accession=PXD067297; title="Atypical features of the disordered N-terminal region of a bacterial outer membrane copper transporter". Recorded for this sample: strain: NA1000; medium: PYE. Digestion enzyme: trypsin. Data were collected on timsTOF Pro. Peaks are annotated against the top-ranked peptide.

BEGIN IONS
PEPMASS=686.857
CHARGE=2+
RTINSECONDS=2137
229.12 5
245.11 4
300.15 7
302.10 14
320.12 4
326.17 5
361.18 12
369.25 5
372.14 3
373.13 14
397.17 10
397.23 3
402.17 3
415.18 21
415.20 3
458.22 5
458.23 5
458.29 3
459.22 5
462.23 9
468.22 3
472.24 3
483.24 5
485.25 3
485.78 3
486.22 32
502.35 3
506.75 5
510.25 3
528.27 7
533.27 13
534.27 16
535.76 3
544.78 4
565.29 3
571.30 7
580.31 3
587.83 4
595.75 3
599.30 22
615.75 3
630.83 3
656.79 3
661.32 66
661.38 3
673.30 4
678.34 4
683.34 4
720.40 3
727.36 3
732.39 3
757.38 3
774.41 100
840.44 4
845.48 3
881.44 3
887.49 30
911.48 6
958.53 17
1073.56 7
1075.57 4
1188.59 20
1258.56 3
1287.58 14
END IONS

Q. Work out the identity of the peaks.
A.
* 229.12 = internal-LD
* 300.15 = b(3)
* 302.10 = internal-DDA
* 361.18 = y(3)
* 397.17 = b(4)-H2O
* 415.18 = b(4)
* 462.23 = y(4)
* 486.22 = b(5)
* 533.27 = y(5)
* 571.30 = a(6)
* 599.30 = b(6)
* 661.32 = y(6)
* 678.34 = precursor-NH3++
* 757.38 = y(7)-NH3
* 774.41 = y(7)
* 840.44 = b(8)
* 887.49 = y(8)
* 911.48 = b(9)
* 958.53 = y(9)
* 1073.56 = y(10)
* 1188.59 = y(11)

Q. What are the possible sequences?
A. ALDDAILQATGER, probability 0.99

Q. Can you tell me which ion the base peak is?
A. Ion: y(7). m/z: 774.41. Corresponds to the last 7 residues (LQATGER), charge 1+.

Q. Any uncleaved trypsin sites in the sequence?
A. No.